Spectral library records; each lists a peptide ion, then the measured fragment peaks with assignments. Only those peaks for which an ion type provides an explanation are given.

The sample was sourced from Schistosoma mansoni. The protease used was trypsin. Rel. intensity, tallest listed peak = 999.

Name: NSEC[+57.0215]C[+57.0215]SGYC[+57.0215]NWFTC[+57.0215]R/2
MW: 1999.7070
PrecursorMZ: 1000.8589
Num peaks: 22
159.092 93 immonium W
175.119 805 y1
184.072 97 b2-H2O
185.055 99 b2-NH3
199.072 76 SE-H2O internal
202.082 408 b2
217.082 94 SE internal
262.085 84 TC[+57.0215] internal
313.114 254 b3-H2O
314.099 111 b3-NH3
331.125 297 b3
335.150 321 y2
436.197 736 y3
583.264 714 y4
769.342 680 y5
883.383 416 y6
1043.420 999 y7
1206.476 452 y8
1263.501 672 y9
1350.541 852 y10
1510.568 841 y11
1670.579 396 y12
Reliability: 99%

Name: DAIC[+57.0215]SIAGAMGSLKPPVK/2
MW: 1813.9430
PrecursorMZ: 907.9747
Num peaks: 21
129.102 230 y1-H2O
130.086 122 y1-NH3
133.043 78 immonium C(cam)
147.113 128 y1
187.071 104 b2
272.161 71 a3
294.180 56 PPV internal
300.155 210 b3
343.144 103 IC[+57.0215]S-H2O internal
343.234 131 y3
361.153 58 IC[+57.0215]S internal
422.278 79 y4-H2O
440.286 999 y4
529.202 78 b5-H2O
568.382 80 y5
825.514 66 y8
956.554 62 y9
1084.623 204 y11
1155.661 200 y12
1268.739 44 y13
1355.763 72 y14
Reliability: 99%